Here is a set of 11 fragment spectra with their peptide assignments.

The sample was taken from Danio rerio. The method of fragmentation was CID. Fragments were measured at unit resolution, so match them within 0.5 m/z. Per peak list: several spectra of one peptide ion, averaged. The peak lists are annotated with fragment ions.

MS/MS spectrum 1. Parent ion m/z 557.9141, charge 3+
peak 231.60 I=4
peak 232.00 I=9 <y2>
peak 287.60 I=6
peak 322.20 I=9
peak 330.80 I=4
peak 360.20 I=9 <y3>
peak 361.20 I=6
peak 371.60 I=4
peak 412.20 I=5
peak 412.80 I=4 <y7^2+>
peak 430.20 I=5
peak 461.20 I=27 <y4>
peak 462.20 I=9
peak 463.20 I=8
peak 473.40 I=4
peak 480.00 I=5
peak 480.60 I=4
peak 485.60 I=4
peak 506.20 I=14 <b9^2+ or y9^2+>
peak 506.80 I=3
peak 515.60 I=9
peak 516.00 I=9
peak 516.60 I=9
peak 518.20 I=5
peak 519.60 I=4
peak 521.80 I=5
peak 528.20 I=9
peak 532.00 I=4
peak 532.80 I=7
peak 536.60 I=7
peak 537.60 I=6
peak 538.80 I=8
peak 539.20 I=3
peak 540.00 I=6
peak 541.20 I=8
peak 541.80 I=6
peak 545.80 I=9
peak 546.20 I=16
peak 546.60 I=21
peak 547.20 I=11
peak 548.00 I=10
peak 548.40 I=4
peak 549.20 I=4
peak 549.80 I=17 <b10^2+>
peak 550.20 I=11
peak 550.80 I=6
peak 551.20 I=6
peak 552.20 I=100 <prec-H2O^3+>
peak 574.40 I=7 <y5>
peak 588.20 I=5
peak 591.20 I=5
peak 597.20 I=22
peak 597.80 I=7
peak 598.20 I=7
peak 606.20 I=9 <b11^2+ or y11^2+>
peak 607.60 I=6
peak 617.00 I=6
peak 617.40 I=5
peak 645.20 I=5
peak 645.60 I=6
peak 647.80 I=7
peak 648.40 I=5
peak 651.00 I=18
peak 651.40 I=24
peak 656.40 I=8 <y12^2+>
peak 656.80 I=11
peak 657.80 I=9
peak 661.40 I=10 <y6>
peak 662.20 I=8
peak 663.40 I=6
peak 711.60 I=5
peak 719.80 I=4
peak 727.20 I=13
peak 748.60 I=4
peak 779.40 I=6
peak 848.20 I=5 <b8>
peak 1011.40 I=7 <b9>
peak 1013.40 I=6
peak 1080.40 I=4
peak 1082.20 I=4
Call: AEC[+57.0215]TAEDAYSLTQGR (near certain)

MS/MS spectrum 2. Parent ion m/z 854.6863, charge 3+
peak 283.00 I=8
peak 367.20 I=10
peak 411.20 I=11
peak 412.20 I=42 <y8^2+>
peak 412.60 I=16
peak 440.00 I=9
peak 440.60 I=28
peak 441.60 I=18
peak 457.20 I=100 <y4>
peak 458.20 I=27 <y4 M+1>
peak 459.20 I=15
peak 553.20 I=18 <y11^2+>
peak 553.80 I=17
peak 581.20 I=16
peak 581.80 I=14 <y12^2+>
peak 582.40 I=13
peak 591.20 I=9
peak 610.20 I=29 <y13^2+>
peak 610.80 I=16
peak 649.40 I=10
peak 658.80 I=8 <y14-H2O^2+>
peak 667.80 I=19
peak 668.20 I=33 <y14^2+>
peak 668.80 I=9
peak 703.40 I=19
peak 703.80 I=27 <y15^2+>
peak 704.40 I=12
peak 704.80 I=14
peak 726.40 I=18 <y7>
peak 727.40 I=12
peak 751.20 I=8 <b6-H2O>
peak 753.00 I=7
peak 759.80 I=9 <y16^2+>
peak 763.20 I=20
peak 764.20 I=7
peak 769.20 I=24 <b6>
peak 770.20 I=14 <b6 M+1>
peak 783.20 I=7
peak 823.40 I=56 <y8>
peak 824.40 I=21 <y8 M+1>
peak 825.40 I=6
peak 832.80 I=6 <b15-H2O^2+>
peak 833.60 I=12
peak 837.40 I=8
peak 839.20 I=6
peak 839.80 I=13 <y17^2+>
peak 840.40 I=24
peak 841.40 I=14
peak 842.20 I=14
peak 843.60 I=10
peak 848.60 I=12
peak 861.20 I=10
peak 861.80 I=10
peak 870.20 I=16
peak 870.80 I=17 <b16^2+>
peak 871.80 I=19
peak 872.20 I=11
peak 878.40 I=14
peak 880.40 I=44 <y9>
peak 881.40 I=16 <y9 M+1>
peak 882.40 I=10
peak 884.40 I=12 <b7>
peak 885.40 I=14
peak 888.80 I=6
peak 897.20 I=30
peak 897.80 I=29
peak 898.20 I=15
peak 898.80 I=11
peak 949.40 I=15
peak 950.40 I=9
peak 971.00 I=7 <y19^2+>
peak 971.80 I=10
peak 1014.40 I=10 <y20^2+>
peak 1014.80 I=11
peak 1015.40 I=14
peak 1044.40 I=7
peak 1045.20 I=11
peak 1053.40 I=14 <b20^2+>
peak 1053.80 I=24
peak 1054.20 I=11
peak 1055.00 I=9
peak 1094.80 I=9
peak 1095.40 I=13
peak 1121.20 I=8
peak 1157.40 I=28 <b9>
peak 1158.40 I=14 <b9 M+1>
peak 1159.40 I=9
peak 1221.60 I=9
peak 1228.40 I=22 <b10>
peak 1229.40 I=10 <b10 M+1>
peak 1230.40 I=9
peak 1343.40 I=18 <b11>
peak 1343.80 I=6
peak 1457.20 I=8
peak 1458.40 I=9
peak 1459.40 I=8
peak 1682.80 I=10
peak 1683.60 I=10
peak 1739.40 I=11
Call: DVC[+57.0215]C[+57.0215]SFDC[+57.0215]IADGGPQGPPGDPGQR (near certain)

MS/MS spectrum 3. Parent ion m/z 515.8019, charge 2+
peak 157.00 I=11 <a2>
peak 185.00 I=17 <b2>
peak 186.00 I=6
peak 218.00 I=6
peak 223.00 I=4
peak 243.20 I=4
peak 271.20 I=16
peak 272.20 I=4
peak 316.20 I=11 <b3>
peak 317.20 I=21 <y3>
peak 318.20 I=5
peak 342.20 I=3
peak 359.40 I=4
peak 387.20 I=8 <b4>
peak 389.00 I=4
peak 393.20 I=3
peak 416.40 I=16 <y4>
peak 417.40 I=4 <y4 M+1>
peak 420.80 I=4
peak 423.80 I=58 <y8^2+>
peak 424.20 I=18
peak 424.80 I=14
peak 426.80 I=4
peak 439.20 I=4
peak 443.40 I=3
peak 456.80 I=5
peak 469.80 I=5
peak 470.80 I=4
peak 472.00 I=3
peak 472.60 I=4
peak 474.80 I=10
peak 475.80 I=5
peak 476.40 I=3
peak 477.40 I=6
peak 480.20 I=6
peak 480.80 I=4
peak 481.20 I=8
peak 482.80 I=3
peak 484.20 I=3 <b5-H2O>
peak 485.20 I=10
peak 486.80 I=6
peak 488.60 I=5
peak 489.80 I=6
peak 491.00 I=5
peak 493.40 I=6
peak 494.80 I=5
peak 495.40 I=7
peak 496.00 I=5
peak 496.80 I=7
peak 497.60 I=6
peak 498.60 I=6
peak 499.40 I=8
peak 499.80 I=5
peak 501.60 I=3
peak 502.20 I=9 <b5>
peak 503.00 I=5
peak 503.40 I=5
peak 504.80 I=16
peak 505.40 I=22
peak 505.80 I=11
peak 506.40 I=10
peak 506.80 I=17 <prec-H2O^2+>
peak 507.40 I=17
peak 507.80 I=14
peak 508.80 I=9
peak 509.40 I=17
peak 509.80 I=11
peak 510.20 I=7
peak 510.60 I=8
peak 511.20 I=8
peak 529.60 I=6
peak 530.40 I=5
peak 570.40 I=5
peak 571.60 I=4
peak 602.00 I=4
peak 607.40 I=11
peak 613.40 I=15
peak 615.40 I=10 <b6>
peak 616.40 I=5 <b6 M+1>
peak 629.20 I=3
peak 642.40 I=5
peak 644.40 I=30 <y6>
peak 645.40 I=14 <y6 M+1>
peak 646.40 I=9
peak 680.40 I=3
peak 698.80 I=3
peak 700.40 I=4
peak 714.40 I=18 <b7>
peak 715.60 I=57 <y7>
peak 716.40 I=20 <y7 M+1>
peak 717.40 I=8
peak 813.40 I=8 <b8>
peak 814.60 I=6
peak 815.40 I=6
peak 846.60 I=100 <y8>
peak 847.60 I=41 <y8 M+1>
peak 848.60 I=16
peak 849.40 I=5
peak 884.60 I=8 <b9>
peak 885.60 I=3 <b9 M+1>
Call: ALMADLVVAK (near certain)

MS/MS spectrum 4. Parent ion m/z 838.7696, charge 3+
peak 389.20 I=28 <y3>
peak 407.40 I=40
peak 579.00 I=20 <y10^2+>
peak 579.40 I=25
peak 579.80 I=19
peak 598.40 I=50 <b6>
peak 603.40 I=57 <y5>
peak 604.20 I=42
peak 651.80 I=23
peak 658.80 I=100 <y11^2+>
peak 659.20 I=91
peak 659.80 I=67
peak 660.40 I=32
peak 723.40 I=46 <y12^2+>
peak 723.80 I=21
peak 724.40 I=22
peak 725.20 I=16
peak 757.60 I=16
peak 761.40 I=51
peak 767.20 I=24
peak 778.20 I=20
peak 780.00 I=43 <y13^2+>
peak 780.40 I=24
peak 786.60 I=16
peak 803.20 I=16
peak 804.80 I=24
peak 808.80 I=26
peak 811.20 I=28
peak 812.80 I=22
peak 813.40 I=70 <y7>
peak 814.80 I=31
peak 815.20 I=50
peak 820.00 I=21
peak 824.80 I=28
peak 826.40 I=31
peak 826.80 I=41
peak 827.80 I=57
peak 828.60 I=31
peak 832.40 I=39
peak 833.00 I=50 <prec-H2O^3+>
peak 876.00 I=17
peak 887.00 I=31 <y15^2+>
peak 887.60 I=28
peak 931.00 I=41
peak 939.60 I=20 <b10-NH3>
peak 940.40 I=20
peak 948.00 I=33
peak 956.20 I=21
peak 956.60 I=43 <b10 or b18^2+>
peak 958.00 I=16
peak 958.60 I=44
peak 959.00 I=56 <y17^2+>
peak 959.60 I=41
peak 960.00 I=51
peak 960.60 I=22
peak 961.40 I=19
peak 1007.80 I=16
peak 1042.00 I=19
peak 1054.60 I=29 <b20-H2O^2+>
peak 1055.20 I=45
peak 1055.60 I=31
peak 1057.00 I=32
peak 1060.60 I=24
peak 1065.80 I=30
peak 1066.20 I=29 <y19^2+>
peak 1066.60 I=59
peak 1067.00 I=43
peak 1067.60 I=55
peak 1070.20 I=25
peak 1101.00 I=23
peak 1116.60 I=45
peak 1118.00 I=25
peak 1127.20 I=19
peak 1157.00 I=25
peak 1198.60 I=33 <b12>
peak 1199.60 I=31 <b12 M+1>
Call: NGLVTIGSTLLEC[+57.0215]PDMPLTLQNK (very likely)

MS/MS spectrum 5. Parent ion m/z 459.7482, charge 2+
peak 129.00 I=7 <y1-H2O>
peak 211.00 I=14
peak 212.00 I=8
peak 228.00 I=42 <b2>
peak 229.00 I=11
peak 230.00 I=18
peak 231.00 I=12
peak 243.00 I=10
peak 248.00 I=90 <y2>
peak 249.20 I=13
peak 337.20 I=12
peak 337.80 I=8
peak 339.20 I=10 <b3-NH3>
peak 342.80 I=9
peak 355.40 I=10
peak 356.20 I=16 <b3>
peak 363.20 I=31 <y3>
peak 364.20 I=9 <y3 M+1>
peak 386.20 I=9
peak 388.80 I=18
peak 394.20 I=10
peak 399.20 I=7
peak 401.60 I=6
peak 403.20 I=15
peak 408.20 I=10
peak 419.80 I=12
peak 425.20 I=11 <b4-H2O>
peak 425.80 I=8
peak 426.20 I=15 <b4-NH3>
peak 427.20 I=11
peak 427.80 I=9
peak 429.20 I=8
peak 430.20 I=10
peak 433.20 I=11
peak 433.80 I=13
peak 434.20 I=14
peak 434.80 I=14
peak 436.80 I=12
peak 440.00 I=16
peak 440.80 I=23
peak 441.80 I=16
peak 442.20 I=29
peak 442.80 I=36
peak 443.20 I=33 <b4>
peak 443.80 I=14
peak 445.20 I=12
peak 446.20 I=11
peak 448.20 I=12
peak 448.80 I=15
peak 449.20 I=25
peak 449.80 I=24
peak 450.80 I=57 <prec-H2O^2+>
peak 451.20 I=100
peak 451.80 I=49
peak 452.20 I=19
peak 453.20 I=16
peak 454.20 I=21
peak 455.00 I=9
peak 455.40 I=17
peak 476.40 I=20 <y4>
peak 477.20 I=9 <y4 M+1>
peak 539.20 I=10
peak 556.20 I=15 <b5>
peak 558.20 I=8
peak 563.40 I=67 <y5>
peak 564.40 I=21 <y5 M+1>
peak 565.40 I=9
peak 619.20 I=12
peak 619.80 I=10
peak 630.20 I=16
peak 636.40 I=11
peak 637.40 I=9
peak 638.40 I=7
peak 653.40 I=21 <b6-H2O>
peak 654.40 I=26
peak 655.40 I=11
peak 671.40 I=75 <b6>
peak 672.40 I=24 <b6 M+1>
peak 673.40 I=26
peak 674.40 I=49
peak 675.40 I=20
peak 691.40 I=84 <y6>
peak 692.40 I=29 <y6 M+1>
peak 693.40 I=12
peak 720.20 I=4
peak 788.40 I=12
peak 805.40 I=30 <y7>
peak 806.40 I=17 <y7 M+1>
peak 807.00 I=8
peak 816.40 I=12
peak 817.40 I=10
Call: INQSLDTK (near certain)

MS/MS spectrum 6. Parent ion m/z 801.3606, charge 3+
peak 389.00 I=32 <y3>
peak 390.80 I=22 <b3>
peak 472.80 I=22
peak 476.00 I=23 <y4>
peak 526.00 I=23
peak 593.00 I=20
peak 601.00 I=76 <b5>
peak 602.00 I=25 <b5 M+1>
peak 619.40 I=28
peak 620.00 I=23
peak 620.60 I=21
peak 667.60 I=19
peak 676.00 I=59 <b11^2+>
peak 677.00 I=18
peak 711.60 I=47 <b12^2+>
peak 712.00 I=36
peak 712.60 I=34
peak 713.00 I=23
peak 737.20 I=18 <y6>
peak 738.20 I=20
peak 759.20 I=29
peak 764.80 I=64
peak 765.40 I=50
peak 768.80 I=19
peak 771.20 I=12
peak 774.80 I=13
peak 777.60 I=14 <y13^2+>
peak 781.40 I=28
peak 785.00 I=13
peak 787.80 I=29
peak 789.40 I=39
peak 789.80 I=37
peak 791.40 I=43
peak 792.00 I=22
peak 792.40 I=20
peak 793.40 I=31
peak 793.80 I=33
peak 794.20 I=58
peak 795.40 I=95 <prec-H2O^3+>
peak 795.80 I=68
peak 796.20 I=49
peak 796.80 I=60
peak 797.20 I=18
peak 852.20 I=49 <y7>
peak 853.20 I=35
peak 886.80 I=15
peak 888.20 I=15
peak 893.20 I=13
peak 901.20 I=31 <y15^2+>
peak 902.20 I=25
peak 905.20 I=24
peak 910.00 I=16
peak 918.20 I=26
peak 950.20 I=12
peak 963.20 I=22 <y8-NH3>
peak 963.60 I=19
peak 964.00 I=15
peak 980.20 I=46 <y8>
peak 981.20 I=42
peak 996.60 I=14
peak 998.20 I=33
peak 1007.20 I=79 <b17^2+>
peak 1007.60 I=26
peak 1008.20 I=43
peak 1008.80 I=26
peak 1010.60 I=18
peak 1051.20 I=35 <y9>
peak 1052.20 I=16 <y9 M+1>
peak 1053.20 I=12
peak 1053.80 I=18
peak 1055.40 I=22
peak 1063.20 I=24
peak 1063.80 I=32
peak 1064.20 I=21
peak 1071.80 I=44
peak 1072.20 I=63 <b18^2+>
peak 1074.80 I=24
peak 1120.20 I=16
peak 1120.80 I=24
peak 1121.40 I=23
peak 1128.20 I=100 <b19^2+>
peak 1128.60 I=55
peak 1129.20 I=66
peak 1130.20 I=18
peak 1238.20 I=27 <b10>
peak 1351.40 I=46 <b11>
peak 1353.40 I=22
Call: NEM[+15.9949]PISC[+57.0215]YQVLAQDC[+57.0215]TSELK (near certain)

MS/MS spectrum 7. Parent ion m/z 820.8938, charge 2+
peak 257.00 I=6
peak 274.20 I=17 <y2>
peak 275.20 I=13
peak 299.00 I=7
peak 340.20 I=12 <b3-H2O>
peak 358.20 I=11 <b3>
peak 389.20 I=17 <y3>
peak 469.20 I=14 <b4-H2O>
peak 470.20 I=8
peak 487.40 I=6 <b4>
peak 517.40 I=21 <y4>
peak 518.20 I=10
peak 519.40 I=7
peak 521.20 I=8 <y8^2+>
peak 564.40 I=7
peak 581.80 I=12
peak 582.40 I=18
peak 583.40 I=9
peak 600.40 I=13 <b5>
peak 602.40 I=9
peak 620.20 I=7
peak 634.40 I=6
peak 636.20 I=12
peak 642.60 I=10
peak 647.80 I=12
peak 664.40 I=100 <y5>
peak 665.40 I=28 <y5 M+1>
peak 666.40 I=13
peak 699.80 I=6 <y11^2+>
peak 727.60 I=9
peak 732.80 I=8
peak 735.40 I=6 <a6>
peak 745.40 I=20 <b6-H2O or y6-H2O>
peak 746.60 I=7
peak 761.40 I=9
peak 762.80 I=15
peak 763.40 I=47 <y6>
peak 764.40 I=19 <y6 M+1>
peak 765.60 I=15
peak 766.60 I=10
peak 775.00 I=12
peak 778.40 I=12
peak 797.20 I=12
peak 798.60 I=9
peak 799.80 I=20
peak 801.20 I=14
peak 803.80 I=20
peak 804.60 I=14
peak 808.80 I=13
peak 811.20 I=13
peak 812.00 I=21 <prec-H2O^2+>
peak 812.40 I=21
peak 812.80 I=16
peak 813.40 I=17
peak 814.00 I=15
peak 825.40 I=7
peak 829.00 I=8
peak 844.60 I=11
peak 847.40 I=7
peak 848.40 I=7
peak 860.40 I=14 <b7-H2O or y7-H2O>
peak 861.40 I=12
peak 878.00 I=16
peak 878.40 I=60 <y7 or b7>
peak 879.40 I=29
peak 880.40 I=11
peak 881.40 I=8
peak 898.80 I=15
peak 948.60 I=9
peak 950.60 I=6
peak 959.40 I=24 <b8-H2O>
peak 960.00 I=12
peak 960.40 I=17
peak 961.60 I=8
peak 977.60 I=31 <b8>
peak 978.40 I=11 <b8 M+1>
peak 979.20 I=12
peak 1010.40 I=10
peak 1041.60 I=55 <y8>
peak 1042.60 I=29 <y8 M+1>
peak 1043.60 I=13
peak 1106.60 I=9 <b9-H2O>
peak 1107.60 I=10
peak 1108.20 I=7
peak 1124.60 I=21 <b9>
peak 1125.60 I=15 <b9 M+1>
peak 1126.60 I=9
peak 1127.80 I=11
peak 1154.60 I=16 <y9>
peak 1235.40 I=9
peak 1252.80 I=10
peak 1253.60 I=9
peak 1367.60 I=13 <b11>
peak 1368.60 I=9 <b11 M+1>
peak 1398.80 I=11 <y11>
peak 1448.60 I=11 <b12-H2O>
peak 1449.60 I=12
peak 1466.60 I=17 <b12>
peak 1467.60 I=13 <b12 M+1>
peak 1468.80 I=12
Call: EIDELYDVFQDVR (near certain)

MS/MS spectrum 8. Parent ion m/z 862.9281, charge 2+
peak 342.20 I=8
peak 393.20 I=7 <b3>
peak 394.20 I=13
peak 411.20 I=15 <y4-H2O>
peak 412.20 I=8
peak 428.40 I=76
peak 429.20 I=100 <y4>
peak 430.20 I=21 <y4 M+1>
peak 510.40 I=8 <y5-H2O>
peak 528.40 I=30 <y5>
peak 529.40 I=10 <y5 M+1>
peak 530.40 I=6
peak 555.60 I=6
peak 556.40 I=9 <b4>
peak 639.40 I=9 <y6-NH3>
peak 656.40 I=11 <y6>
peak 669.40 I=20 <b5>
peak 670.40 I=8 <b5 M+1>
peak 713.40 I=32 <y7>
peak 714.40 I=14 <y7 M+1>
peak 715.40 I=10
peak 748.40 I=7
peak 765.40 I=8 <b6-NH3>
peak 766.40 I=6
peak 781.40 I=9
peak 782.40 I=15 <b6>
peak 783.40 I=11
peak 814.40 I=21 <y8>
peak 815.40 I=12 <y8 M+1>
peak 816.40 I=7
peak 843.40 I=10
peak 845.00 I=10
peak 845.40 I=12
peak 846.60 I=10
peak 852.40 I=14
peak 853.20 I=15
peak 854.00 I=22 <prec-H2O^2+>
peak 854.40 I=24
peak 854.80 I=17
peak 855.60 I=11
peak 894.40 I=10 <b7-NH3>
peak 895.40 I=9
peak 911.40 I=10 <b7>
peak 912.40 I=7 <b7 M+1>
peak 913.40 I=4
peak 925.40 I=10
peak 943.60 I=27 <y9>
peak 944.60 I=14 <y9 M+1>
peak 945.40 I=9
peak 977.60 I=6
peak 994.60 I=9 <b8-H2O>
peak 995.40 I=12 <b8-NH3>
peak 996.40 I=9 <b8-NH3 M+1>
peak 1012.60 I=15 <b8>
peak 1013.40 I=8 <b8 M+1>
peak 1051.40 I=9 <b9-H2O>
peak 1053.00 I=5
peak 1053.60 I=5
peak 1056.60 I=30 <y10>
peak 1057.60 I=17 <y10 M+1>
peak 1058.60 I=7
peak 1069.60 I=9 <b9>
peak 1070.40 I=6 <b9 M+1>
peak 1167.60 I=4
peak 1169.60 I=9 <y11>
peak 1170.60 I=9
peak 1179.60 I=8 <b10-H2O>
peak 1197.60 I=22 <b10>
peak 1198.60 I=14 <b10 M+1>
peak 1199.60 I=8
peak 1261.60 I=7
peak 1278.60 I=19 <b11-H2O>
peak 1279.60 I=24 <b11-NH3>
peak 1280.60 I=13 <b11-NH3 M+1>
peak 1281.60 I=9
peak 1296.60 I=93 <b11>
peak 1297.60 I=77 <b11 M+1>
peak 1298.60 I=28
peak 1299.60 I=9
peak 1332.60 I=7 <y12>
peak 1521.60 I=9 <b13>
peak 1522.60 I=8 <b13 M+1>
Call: NYDYIIETGQVPQGK (near certain)

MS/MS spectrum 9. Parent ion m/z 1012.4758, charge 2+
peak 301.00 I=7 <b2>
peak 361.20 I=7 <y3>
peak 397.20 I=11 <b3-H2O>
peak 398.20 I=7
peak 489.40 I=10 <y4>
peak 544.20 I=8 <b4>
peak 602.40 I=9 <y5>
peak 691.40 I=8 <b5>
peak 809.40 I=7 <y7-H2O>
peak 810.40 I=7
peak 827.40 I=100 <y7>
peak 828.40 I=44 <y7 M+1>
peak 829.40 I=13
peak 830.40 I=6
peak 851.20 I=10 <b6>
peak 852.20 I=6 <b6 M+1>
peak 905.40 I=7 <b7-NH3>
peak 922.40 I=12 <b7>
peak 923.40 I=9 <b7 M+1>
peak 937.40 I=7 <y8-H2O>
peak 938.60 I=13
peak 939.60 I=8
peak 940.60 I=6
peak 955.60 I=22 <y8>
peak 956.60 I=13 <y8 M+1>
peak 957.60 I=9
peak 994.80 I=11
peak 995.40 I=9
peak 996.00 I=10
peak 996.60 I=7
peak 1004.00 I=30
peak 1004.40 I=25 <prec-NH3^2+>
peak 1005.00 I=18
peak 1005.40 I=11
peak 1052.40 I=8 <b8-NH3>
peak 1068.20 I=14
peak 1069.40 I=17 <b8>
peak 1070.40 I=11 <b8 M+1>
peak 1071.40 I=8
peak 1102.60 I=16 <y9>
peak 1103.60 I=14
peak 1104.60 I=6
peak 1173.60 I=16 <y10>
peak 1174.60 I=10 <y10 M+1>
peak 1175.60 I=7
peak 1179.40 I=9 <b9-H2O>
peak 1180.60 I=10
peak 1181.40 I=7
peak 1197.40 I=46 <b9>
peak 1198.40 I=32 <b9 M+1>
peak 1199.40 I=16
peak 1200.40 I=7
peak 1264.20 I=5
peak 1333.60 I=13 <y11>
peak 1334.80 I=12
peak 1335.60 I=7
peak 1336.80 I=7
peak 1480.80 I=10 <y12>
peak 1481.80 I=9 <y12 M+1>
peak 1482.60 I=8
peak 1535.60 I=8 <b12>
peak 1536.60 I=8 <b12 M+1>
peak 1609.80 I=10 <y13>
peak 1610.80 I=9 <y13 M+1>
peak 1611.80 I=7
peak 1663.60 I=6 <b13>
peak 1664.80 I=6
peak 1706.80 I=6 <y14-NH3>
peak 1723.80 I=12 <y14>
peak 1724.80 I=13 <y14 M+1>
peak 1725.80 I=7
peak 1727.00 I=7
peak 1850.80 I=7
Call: HYNEFC[+57.0215]AFQPQIQSVR (near certain)

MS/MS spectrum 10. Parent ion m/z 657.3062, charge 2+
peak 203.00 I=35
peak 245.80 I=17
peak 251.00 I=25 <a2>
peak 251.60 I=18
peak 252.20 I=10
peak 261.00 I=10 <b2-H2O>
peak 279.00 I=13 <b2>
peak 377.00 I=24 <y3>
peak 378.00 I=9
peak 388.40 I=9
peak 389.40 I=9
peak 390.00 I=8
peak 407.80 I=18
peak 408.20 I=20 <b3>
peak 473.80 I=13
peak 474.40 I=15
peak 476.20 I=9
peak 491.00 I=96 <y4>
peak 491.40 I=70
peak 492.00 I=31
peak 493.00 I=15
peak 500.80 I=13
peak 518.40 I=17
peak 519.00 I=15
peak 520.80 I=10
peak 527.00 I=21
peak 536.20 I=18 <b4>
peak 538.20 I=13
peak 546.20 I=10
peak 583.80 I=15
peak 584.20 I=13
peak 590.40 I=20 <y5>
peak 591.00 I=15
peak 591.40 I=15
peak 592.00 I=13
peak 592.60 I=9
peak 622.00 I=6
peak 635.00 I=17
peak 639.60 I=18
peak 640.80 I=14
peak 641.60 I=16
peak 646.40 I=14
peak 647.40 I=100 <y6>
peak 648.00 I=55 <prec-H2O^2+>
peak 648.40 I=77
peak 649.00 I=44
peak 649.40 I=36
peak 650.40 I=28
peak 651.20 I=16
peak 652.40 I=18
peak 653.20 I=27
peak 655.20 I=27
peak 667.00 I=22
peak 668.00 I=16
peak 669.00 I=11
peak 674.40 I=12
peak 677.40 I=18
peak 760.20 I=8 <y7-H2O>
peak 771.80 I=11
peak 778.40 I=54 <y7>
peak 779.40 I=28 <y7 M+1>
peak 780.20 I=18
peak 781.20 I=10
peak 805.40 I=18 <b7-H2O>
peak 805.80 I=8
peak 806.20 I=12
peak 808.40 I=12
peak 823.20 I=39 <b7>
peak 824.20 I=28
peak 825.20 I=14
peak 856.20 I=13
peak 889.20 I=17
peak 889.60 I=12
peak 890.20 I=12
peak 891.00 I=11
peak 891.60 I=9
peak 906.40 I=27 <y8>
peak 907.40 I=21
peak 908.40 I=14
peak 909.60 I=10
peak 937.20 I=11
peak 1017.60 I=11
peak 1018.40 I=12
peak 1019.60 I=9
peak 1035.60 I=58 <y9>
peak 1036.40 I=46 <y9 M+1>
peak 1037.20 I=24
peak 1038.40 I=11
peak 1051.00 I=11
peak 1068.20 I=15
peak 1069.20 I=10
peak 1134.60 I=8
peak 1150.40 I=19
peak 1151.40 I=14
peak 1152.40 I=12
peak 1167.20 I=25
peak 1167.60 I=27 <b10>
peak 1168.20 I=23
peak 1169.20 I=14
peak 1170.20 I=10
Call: FMEQMGVNMVK (near certain)

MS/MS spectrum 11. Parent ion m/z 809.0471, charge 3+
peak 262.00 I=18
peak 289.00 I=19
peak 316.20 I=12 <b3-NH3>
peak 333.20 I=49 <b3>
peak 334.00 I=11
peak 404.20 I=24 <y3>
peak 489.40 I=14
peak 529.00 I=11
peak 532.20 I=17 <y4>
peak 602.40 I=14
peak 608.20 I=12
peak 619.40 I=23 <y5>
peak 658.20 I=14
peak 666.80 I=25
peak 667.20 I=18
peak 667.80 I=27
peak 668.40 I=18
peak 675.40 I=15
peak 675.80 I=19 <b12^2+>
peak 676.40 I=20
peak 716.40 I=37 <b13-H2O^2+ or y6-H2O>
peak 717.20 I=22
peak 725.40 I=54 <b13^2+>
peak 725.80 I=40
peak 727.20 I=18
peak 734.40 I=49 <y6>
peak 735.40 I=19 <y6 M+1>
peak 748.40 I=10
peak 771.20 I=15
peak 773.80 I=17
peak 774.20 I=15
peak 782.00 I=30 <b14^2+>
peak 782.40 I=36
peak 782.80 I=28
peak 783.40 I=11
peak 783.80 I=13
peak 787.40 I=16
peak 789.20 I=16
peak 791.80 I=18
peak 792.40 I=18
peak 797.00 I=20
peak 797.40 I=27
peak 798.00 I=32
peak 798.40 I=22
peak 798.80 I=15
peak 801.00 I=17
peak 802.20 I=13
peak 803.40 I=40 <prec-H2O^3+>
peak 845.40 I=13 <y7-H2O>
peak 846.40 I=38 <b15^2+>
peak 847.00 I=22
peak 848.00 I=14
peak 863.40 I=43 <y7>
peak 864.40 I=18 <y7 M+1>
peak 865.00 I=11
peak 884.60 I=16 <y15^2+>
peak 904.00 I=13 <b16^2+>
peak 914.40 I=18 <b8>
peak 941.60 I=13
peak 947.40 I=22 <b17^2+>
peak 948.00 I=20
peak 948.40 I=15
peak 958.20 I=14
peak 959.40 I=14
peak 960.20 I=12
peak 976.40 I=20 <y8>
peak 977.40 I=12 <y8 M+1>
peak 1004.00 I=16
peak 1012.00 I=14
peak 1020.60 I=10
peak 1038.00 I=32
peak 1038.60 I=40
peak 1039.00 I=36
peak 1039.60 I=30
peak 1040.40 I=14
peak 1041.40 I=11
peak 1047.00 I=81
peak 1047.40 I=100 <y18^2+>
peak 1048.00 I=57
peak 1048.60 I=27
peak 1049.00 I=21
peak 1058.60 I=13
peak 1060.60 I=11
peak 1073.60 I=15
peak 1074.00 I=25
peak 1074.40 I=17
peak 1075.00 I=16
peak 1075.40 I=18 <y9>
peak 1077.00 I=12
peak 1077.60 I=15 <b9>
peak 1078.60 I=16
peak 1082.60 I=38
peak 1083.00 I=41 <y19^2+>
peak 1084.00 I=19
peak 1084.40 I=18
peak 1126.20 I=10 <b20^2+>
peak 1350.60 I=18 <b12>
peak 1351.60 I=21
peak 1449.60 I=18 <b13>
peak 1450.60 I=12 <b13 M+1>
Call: NFAPLDQQYSSVVLEDSQDNR (near certain)